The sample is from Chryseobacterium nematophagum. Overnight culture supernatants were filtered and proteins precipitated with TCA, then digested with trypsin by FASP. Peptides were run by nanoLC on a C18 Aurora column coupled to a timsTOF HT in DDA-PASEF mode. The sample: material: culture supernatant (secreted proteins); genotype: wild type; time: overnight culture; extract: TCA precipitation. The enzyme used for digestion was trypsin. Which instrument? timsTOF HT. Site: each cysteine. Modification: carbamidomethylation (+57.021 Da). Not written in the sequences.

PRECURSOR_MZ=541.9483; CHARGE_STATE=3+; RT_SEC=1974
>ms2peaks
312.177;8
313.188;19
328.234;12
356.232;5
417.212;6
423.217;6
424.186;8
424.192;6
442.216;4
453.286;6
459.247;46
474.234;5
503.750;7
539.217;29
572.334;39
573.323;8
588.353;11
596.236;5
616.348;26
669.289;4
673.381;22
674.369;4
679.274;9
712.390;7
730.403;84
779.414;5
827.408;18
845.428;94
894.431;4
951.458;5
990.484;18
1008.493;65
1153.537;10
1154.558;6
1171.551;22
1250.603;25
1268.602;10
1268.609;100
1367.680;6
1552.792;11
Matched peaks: 312.18 y2 | 459.25 y3 | 572.33 y4 | 673.38 y5 | 730.40 y6 | 845.43 y7 | 423.22 y7++ | 1008.49 y8 | 1171.55 y9 | 1268.61 y10 | 1367.68 y11 | 1552.79 y13 | 356.23 b4 | 453.29 b5 | 616.35 b6 | 779.41 b7 | 894.43 b8 | 951.46 b9 | 442.22 y3-NH3 | 712.39 y6-H2O | 827.41 y7-H2O | 990.48 y8-H2O | 1153.54 y9-H2O | 1250.60 y10-H2O | 328.23 a4 | 588.35 a6 | 417.21 internal GVPY | 424.19 internal PYY | 539.22 internal PYYD | 596.24 internal PYYDG
Shortlist:
1) AKGVPYYDGTIFHR (0.99)
Modifications: none
Elemental formula: C76H110N20O20
Monoisotopic mass: 1622.8205 Da
Precursor mass error: +1.6 ppm
Share of listed intensity explained: 90%
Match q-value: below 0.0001
Order not shown by the fragments: K2-G3, H13-R14